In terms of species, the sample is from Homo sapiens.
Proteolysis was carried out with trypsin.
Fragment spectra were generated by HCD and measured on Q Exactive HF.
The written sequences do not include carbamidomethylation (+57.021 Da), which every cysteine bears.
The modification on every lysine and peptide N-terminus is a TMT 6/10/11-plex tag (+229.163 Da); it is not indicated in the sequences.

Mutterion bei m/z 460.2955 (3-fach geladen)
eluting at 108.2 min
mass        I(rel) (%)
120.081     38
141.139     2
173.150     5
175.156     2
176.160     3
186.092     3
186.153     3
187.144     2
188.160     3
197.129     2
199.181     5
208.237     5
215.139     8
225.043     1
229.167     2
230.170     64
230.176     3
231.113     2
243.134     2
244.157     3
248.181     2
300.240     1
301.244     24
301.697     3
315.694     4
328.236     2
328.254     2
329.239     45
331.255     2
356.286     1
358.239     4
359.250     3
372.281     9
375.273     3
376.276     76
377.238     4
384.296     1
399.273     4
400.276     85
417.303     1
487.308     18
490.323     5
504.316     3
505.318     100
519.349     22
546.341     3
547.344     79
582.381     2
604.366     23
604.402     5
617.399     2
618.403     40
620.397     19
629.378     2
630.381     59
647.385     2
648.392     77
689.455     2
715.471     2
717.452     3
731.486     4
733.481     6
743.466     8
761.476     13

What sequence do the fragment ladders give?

The neutral mass of the precursor (m/z 460.2955, 3+) is 1377.865 Da.

y series, read from the C-terminus, beginning at water plus a proton (19.018):
y1 376.276: +357.258 = K(+229.16)
y2 505.318: +129.042 = E
y3 618.403: +113.085 = L/I
y4 731.486: +113.083 = L/I
Delta mass, final y ion to intact peptide (MH+): 647.39 = an unread stretch

b series | from N-terminus | start H+ (1.007):
b1 329.239: +328.232 = V with the terminal +229.16
b2 400.276: +71.037 = A
b3 547.344: +147.068 = F
b4 648.392: +101.048 = T
b5 761.476: +113.084 = L/I
Final b -> MH+ less water: 599.39 = an unread stretch

The matching sequence is VAFTLLEK, which has a calculated mass of 1377.864 Da. The steps do not tell L from I, so the letters chosen there are not shown by the ladders.

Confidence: firm, 99%
Identified fragments: 505.318: y2 | 400.276: b2 | 547.344: b3 | 648.392: b4 | 376.276: y1 | 230.170: whole tag | 630.381: b4-H2O | 329.239: b1 | 618.403: y3 | 120.081: F immonium | 301.244: a1 | 519.349: a3 | 620.397: a4 | 487.308: y2-H2O | 761.476: b5 | 372.281: a2 | 215.139: internal TL | 743.466: b5-H2O | 733.481: a5 | 731.486: y4 | 244.157: y2-H2O++ | 359.250: y1-NH3 | 187.144: internal TL-CO | 243.134: internal LE | 197.129: internal TL-H2O